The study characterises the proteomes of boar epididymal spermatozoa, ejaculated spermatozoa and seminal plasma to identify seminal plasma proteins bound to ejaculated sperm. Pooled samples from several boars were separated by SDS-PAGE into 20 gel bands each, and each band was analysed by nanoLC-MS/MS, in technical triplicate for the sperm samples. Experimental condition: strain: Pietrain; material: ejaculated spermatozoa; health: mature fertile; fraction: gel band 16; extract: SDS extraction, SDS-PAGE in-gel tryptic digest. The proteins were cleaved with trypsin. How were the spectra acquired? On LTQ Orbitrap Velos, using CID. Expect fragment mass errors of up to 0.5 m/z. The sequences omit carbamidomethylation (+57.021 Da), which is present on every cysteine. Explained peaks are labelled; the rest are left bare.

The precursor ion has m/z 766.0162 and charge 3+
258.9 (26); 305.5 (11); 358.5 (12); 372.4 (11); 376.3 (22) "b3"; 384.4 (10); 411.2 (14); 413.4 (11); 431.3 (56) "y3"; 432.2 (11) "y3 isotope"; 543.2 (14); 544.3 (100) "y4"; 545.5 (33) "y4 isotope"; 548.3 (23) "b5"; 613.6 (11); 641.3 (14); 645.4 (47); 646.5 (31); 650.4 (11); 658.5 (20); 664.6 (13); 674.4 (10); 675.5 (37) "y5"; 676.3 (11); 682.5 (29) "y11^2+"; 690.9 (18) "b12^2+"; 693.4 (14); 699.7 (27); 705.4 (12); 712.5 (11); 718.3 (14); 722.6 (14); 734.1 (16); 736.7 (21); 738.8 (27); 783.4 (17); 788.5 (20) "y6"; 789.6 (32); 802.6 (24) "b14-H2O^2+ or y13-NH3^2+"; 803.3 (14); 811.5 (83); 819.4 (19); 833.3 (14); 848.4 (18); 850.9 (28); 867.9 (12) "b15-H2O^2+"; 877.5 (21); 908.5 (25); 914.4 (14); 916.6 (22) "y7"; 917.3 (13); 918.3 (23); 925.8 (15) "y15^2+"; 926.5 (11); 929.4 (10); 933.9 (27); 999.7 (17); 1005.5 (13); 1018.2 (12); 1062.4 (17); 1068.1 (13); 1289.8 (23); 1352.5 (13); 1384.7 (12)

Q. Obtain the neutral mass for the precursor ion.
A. M = (m/z − 1.00728) × 3 = 2295.027 Da.

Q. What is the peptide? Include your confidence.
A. EM[Oxidation]VATQQEM[Oxidation]NDAQLMLQQR (99%)